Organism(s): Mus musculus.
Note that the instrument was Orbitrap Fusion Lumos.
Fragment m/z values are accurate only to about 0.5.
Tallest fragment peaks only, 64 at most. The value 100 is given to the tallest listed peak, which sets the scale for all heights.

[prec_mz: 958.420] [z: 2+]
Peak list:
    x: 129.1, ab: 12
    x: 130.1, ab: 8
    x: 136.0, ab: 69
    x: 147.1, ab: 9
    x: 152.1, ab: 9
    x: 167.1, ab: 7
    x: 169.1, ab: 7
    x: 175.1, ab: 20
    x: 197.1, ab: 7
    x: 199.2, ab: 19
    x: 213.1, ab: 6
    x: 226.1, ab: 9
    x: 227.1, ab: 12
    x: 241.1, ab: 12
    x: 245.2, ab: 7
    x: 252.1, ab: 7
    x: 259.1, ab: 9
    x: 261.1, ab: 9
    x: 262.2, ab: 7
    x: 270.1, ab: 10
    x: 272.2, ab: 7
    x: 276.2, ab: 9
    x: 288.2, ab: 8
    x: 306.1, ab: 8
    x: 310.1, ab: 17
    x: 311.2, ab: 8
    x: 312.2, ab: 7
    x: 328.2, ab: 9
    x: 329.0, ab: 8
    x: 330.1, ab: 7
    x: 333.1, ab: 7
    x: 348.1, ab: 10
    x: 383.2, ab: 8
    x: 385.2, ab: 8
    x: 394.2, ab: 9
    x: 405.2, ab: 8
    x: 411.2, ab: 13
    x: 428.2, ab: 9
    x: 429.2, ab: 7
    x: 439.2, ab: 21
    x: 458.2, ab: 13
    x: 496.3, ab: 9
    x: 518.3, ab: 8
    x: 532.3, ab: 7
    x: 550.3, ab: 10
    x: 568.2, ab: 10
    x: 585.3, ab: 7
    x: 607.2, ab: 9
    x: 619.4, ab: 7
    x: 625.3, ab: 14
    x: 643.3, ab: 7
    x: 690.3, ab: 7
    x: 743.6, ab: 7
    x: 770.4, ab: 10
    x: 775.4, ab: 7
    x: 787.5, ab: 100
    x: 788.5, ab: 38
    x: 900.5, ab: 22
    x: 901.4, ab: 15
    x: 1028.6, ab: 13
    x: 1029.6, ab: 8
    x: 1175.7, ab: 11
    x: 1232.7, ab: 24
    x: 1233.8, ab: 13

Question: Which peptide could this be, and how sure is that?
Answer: EES(ph)EEGFQIPATITER - firm

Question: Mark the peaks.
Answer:
m/z 175.1: y(1)
m/z 405.2: y(3)
m/z 518.3: y(4)
m/z 619.4: y(5)
m/z 690.3: y(6)
m/z 787.5: y(7)
m/z 900.5: y(8)
m/z 1028.6: y(9)
m/z 1175.7: y(10)
m/z 1232.7: y(11)
m/z 259.1: b(2)
m/z 770.4: y(7)-NH3
m/z 241.1: b(2)-H2O
m/z 328.2: b(3)-H3PO4
m/z 643.3: b(6)-H3PO4
m/z 788.5: y(7) iso1
m/z 901.4: y(8) iso1
m/z 1029.6: y(9) iso1
m/z 1233.8: y(11) iso1